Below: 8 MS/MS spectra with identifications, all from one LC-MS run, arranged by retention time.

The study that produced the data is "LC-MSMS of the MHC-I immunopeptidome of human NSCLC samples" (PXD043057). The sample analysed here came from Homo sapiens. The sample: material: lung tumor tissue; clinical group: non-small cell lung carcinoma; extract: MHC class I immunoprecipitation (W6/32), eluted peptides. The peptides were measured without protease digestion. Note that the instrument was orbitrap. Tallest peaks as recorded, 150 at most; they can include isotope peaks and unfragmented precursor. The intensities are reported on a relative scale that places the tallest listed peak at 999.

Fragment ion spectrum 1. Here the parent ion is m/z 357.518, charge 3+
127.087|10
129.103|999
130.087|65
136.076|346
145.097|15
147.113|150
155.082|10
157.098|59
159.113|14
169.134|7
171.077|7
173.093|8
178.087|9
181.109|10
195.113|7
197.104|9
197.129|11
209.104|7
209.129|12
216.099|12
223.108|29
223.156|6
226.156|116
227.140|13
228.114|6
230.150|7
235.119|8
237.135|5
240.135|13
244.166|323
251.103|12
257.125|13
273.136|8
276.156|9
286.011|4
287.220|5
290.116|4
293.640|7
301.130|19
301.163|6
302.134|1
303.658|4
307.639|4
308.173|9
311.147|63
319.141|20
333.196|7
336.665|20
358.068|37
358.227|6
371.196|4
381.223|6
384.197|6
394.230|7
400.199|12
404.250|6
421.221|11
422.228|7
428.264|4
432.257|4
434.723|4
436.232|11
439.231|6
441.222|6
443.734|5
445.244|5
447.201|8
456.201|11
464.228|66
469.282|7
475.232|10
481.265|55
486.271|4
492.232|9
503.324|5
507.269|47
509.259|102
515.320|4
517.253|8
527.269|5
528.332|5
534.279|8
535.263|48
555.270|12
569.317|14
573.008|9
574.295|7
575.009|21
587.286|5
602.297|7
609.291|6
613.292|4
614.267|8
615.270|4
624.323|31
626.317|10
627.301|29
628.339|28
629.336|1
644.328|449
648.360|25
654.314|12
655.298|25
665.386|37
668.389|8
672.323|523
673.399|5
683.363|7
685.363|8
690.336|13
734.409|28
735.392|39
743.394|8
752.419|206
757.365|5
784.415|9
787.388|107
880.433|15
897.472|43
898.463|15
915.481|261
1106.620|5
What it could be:
1. ATNTKVHYH | highly likely, 90%
Ions assigned: Imm-Y 136.076, a2 145.097, b2-H2O 155.082, b2 173.093, y2-H2O 301.130, y2-H2O isotope 302.134, b6++ 308.173, y2 319.141, y6-NH3++ 384.197, int. VHY 400.199, y7-NH3++ 441.222, int. TNTK 445.244, y3 456.201, y4 555.270, y5 683.363, b7-H2O 734.409, b7-NH3 735.392, b7 752.419, y6 784.415, y7-H2O 880.433, b8-H2O 897.472, y7 898.463, b8 915.481

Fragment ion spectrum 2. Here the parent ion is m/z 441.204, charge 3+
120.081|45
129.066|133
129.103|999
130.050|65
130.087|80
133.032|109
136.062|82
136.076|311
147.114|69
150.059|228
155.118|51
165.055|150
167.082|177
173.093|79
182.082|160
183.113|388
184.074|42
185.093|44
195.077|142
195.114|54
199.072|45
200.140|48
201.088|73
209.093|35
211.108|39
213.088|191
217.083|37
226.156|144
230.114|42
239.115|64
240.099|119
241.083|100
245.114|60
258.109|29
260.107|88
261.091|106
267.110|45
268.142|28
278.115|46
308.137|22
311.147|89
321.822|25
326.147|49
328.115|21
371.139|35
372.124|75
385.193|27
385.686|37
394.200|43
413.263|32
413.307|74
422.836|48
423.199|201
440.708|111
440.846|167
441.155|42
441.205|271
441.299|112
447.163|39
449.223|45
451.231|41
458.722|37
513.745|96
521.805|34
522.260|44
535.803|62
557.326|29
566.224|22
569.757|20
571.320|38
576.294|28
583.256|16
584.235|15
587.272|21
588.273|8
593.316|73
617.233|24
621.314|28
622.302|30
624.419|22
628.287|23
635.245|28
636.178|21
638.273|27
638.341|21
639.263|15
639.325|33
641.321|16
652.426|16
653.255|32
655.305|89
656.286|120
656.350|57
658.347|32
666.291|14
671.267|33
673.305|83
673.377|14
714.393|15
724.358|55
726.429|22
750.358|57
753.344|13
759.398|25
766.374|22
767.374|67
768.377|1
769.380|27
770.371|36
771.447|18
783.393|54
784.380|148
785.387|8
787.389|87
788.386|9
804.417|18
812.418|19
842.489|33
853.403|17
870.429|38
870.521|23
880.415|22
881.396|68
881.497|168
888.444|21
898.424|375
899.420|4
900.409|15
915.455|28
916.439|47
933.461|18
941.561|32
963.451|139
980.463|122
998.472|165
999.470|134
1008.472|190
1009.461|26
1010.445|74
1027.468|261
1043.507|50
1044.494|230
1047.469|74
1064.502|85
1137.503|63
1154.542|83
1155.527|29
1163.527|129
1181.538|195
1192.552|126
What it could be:
1. QEMQRKNEQM | highly likely, 90%
Ions assigned: y1 150.059, a2 230.114, b2-H2O 240.099, b2-NH3 241.083, b2 258.109, y2-H2O 260.107, y2-NH3 261.091, y2 278.115, b3-H2O 371.139, b3-NH3 372.124, y6-H2O++ 394.200, int. QRK 413.263, parent+++ 441.205, b7-H2O++ 449.223, y7-NH3++ 458.722, b8-H2O++ 513.745, b5-H2O 655.305, b5-NH3 656.286, b5 673.305, b6-H2O 783.393, b6-NH3 784.380, b6-NH3 isotope 785.387, y6-H2O 787.389, y6-H2O isotope 788.386, b7-NH3 898.424, b7-NH3 isotope 899.420, b7 915.455, y7-NH3 916.439, y7 933.461, b8-NH3 1027.468, b8 1044.494, y8-NH3 1047.469, y8 1064.502, b9-H2O 1154.542, b9-NH3 1155.527

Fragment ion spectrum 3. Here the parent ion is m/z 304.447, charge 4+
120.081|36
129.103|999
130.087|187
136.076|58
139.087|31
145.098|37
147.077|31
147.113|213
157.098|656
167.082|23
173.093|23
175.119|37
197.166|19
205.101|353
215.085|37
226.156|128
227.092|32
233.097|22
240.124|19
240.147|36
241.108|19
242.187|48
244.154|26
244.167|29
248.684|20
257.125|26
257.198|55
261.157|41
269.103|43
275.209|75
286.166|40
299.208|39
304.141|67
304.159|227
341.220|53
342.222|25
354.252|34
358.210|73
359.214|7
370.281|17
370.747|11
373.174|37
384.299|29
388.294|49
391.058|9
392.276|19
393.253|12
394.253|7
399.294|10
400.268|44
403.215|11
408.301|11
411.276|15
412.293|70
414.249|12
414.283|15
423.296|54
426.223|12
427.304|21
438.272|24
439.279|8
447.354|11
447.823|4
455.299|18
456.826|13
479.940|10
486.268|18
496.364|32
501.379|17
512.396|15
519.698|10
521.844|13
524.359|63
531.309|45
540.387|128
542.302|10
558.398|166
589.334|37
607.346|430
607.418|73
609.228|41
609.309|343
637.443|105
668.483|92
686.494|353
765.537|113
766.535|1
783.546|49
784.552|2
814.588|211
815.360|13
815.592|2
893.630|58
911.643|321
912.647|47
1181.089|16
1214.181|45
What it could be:
1. ATMPKKGILKK | almost certain, 99%
Ions assigned: y1-H2O 129.103, y1-NH3 130.087, a2 145.098, y1 147.113, b2 173.093, y2-H2O 257.198, y2 275.209, int. KGI 299.208, int. PKK 354.252, y3-H2O 370.281, y3 388.294, int. PKKG 411.276, int. KGIL 412.293, b8++ 414.249, int. KKGI 427.304, y4 501.379, y9++ 521.844, int. PKKGI 524.359, y5 558.398, int. PKKGIL 637.443, y6 686.494, y7 814.588, y7 isotope 815.592, y8 911.643, y8 isotope 912.647

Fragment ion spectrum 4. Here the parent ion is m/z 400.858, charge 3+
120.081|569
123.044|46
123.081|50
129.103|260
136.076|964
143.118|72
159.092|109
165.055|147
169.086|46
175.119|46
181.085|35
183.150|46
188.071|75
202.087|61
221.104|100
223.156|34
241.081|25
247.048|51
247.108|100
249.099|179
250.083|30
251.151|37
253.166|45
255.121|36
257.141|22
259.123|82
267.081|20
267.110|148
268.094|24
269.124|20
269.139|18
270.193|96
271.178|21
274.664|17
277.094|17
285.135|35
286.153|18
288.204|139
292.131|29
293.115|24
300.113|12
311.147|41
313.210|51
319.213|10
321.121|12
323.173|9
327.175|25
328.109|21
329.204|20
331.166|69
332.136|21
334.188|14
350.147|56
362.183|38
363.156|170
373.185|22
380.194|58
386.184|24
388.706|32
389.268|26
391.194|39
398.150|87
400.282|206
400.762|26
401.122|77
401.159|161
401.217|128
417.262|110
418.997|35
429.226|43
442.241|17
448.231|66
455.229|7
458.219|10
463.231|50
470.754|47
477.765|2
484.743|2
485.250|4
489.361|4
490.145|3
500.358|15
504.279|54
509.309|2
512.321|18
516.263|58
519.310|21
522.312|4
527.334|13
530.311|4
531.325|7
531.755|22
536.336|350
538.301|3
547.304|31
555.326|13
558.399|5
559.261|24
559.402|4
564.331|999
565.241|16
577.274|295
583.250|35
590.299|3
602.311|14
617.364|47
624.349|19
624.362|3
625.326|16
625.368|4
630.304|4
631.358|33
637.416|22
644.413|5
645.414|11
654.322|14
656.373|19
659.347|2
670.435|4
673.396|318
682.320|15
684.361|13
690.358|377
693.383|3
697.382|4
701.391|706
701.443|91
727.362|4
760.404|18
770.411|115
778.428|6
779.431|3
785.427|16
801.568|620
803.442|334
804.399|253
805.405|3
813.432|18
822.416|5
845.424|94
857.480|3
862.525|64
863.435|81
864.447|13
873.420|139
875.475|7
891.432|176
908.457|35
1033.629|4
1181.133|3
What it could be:
1. RLFFHCSQY | almost certain, 99%
Ions assigned: Imm-F 120.081, Imm-Y 136.076, b2-NH3 253.166, b2 270.193, y2-H2O 292.131, y2-NH3 293.115, int. HCS 328.109, a3 389.268, b3 417.262, a4 536.336, b4-NH3 547.304, b4 564.331, a5 673.396, b5-NH3 684.361, b5 701.391, b6 804.399, b6 isotope 805.405, a7 863.435, b7-H2O 873.420, b7 891.432

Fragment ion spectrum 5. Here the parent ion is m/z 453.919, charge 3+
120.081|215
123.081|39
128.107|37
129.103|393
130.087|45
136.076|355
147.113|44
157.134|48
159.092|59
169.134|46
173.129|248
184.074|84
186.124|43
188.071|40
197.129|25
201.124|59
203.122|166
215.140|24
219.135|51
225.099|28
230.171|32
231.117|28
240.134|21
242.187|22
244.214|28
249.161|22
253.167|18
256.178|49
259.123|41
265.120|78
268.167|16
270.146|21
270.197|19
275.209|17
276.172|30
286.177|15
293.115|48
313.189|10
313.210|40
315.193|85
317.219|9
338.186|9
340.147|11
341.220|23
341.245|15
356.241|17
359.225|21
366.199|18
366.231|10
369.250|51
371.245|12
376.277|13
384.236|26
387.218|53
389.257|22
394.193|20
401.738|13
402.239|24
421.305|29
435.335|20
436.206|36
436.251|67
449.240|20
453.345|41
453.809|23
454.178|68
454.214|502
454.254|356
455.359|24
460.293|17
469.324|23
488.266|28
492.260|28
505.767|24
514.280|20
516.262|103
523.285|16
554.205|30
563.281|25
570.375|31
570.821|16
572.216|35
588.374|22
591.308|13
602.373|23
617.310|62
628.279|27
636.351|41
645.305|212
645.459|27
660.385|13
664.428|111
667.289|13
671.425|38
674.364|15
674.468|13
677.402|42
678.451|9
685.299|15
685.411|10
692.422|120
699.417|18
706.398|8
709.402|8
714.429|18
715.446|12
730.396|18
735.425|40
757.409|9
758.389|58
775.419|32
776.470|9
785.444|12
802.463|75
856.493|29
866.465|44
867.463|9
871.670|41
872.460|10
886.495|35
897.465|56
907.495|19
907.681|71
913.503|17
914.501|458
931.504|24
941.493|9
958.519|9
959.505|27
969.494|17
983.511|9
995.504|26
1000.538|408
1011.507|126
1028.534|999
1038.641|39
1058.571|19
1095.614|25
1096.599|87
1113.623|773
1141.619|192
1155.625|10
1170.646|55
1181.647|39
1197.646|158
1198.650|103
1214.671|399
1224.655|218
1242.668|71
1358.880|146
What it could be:
1. RVMEEIRNLTV | almost certain, 99%
Ions assigned: b2-NH3++ 120.081, y2-H2O 201.124, y2 219.135, b2 256.178, a3 359.225, int. IRN 384.236, b3 387.218, b7-NH3++ 449.240, a4 488.266, b8-H2O++ 505.767, b4 516.262, a5 617.310, b5-NH3 628.279, b5 645.305, y6 715.446, a6 730.396, b6 758.389, b7-NH3 897.465, a8 1000.538, b8-NH3 1011.507, b8 1028.534, a9 1113.623, b9 1141.619, a10 1214.671, b10-H2O 1224.655, b10 1242.668

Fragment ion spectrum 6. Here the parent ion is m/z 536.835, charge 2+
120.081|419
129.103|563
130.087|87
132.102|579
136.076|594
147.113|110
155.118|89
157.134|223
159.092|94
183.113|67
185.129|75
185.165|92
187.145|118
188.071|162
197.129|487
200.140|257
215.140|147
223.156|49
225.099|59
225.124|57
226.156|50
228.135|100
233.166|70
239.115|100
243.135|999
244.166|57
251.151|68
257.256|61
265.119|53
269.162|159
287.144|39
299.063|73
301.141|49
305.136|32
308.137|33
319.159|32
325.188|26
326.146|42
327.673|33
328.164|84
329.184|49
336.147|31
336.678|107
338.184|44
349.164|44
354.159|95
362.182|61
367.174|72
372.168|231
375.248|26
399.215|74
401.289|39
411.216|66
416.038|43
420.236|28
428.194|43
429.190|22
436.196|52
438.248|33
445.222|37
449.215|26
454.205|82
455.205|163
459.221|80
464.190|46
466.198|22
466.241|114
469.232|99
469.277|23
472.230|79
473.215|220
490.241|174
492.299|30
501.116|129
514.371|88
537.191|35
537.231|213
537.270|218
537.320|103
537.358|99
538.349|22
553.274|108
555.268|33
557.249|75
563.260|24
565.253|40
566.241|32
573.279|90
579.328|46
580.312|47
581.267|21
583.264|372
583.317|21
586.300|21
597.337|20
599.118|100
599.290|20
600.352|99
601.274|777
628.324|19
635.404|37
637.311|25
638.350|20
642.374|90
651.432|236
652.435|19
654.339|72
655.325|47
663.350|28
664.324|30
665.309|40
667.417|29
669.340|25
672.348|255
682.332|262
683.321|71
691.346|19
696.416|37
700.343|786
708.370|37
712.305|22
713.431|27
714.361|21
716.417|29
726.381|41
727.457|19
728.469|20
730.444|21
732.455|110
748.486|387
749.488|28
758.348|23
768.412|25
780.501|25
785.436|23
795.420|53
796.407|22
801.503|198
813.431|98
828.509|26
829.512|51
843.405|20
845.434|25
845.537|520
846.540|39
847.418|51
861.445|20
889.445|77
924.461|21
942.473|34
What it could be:
1. NLPPHIIRL | almost certain, 99%
Ions assigned: y1 132.102, a2 200.140, b2 228.135, b3 325.188, y3 401.289, y4 514.371, y5 651.432, y5 isotope 652.435, y6 748.486, y6 isotope 749.488, y7-NH3 828.509, y7 845.537, y7 isotope 846.540

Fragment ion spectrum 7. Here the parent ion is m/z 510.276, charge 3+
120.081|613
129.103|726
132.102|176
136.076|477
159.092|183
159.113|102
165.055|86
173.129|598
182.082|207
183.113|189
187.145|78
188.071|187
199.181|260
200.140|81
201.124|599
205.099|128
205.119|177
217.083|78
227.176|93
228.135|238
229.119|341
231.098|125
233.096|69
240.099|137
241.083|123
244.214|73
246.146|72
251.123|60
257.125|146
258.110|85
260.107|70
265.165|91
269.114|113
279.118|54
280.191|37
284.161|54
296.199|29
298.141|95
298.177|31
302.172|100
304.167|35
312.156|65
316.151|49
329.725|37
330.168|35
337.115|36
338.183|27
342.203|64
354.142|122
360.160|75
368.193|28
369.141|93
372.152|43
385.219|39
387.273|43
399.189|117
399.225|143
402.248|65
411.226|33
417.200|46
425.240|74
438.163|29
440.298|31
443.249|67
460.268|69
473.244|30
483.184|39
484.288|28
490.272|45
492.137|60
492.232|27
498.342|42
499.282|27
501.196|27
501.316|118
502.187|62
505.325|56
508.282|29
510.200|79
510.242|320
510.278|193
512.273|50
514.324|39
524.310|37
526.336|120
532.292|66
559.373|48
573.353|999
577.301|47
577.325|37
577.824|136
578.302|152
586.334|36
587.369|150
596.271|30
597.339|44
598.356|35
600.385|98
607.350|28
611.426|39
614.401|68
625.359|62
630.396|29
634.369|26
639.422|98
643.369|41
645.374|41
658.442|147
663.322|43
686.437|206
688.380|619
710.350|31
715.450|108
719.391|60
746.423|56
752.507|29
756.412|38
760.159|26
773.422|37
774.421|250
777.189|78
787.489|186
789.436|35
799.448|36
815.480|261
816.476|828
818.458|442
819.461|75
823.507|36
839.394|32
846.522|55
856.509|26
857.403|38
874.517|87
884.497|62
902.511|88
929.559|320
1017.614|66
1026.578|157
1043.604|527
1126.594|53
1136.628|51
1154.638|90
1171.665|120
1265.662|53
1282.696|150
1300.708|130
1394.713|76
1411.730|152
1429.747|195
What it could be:
1. VEEQNLKDLRVW | almost certain, 99%
Ions assigned: Imm-W 159.092, a2 201.124, y1 205.099, b2 229.119, y2 304.167, a3 330.168, int. EQN-H2O 354.142, int. EQN 372.152, int. DLR 385.219, y3 460.268, int. QNLK 484.288, int. EEQN 501.196, parent+++ 510.278, y4 573.353, y9-H2O++ 577.325, y9-NH3++ 577.824, y9++ 586.334, y5 688.380, y6-NH3 799.448, y6 816.476, y7 929.559, y8-NH3 1026.578, y8 1043.604, y9-NH3 1154.638, y9 1171.665, y10-H2O 1282.696, y10 1300.708, y11-H2O 1411.730, y11 1429.747

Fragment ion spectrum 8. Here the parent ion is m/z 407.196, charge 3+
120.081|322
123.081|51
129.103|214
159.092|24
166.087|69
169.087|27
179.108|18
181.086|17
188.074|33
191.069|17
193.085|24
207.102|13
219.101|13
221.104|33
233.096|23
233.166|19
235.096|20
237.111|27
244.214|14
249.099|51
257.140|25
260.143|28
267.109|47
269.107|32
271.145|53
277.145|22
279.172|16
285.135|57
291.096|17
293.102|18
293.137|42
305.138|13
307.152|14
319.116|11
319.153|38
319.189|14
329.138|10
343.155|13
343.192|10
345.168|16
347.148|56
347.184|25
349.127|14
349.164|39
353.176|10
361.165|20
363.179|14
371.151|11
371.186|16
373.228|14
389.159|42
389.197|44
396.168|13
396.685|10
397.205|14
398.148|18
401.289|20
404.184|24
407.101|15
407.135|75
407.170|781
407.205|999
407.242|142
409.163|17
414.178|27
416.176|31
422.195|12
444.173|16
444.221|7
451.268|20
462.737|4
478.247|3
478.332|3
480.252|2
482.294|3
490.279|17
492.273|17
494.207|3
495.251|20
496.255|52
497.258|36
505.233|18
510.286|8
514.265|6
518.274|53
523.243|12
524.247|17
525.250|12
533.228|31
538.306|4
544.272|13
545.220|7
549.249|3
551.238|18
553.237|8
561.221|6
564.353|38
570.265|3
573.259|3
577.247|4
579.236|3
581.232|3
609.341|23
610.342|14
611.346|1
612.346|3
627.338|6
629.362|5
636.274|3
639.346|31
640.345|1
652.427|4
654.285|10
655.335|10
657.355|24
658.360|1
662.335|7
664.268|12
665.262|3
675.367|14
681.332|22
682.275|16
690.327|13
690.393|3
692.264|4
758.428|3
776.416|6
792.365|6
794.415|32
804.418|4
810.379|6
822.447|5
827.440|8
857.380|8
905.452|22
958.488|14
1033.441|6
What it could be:
1. MEHFHMKLF | almost certain, 99%
Ions assigned: Imm-F 120.081, y1 166.087, a2 233.096, y2 279.172, b3 398.148, y7++ 480.252, y4 538.306, b4 545.220, a5 654.285, b5-H2O 664.268, y5 675.367, b5 682.275, y6 822.447